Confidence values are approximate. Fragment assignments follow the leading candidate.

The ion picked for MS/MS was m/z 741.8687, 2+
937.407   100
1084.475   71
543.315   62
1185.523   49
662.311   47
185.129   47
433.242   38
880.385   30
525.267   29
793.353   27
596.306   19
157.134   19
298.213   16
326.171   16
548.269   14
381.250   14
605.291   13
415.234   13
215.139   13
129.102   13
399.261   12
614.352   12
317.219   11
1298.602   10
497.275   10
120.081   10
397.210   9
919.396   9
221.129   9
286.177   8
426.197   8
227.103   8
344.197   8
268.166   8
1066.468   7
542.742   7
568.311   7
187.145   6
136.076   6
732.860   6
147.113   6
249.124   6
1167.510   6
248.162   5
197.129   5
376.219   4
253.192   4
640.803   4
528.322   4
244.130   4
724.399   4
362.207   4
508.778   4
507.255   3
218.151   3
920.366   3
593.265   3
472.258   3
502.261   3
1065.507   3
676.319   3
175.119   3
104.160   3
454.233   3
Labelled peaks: y1 +K 147.11, y2 +T 248.16, y4 +GA 376.22, y5 +G 433.24, y6 +N[Deamidated] 548.27, y7 +G 605.29, y8 +G 662.31, y9 +M 793.35, y10 +S 880.39, y11 +G 937.41, y12 +F 1084.48, y12^2 542.74, y13 +T 1185.52, y13^2 593.27, y14 +L 1298.60, b2 +LA 185.13, b3 +L 298.21, b4 +T 399.26, y1-18 129.10, y5-18 415.23, y11-18 919.40, y12-18 1066.47, y13-18 1167.51, y14-18^2 640.80, y15-18^2 676.32, b4-18 381.25, b5-18 528.32, a2 157.13, precursor-18^2 732.86, internal-LT-28 187.15, internal-LT-18 197.13, internal-LT 215.14, internal-TF-28 221.13, internal-TF 249.12, internal-ALT-18 268.17, internal-ALT 286.18, internal-LTF-18 344.20, internal-LTF 362.21, imm F 120.08
Proposed peptides:
* LALTFGSMGGN[Deamidated]GGATK 0.99
Precursor error: +3.0 ppm
Share of listed intensity explained: 74%
Cleavages seen: 13 of 15
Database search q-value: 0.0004
Protein: Flavodoxin:Beta-lactamase-like (MMP1135, Q6LY56)
Location: 347-362
Organism: Methanococcus maripaludis

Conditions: Species listed for the study: Nitratidesulfovibrio vulgaris str. Hildenborough and Methanococcus maripaludis S2. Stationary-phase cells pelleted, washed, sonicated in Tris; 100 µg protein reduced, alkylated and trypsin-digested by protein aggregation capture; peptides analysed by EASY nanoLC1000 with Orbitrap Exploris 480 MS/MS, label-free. Sample details: treatment: monoculture; material: whole cells; medium: CCMA medium, anaerobic, 37 °C; time: stationary phase. Proteolytic enzyme: trypsin. Tandem mass spectra were obtained on Orbitrap Exploris 480 by means of HCD fragmentation.